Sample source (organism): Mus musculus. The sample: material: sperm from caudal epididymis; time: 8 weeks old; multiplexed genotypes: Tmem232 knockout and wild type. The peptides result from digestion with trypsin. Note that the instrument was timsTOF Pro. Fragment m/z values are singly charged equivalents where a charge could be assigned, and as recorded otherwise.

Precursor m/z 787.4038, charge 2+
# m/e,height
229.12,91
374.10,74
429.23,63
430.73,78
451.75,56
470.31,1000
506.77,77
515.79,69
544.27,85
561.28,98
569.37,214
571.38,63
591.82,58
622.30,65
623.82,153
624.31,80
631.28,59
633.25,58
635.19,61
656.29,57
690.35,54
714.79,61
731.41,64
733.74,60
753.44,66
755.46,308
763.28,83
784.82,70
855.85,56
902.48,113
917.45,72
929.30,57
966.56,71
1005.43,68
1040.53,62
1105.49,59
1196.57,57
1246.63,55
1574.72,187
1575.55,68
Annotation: 470.31: y4; 569.37: y5; 755.46: y6; 902.48: y7; 451.75: y7^2; 515.79: y8^2; 1246.63: y10; 623.82: y10^2; 229.12: b2; 429.23: b4; 544.27: b5; 1005.43: b8; 591.82: y10-CH4SO^2
Hits:
#1 LDVTDQM[+15.9949]WVPVVR (0.99)
Calculated mass: 1572.7970 Da
Explained intensity: 55%
Bond coverage: 8 of 12
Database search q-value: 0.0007
Protein: Phosphoglycerate mutase 2 (Pgam2, O70250)
Location: 71-83
Peptide ends: one end was not made by the enzyme
Residues the ladder does not order: L1-D2, P10-R13